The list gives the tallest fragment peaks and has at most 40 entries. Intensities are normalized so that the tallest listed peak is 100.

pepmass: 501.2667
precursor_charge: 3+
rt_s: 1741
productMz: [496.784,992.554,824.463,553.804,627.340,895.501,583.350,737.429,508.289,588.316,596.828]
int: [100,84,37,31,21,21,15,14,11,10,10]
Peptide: TFFNPASTKVFSR (prob. 0.99)
PTMs: none
Intensity explained: 90%
Bond coverage: 7 of 12
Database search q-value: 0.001
Stretches of unproven order: T1-F2, T8-K9, V10-R13
Peak annotations: 496.78 [y9^2+], 508.29 [y4], 553.80 [y10^2+], 627.34 [y11^2+], 737.43 [y6], 824.46 [y7], 895.50 [y8], 992.55 [y9]

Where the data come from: The sample under study is from Arabidopsis thaliana. Conditions of this sample: material: rosette leaf, StrepTactin affinity eluate. Proteolytic enzyme: trypsin. Mass spectrometer used: Q Exactive.